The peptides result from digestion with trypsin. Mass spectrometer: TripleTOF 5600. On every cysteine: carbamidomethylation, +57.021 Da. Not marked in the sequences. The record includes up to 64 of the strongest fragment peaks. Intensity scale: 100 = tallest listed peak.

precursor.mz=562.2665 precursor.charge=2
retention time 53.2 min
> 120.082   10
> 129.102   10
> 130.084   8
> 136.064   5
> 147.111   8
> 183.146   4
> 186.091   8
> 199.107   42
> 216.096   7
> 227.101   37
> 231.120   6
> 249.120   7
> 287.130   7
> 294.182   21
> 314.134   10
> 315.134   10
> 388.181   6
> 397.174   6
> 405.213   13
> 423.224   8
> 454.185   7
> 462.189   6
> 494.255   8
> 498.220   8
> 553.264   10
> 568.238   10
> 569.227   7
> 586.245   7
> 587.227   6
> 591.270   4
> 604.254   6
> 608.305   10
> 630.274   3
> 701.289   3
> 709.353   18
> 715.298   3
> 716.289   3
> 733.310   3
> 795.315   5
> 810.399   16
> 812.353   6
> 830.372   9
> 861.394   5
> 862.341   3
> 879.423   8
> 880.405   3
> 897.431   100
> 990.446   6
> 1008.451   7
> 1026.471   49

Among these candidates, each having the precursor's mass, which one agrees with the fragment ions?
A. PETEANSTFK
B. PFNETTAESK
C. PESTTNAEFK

Result: C, PESTTNAEFK.

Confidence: almost certain, 99%
Peak annotations: y8 at 897.431, y9 at 1026.471, a2 at 199.107, b2 at 227.101, y2 at 294.182, y6 at 709.353, y7 at 810.399, y3-H2O at 405.213, immonium F at 120.082, b3 at 314.134, precursor-H2O^2 at 553.264, y1-H2O at 129.102, y5 at 608.305, y1-NH3 at 130.084, y4 at 494.255, b5-H2O at 498.220, y1 at 147.111, y3 at 423.224, y8-H2O at 879.423, int. TN at 216.096, int. TTNA at 388.181, b4-H2O at 397.174, b6 at 630.274, y8-NH3 at 880.405